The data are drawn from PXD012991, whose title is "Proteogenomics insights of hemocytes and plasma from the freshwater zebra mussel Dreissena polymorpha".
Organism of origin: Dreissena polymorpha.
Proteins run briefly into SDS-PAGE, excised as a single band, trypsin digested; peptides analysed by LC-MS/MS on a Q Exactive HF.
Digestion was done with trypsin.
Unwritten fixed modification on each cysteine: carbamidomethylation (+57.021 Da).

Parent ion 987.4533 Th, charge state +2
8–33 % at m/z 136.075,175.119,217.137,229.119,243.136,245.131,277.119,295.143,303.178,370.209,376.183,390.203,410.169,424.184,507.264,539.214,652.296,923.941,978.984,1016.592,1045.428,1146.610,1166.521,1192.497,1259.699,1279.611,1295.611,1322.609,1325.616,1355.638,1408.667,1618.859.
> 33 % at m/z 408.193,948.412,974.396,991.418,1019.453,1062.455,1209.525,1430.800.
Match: IDFFELFAPK[+43.0058]CGGCNR
Confidence: speculative, 35%
Other possibilities: anything else - fair, 65%
Measured neutral mass: 1972.892 Da
Peak identities: 175.119 [y_1] | 229.119 [b_2] | 376.183 [b_3] | 390.203 [internal FEL] | 410.169 [internal DFF] | 424.184 [internal FFE] | 539.214 [internal DFFE] | 652.296 [b_5] | 974.396 [y_8-NH3] | 991.418 [y_8] | 1045.428 [y_9-NH3] | 1062.455 [y_9] | 1192.497 [y_10-NH3] | 1209.525 [y_10] | 1322.609 [y_11]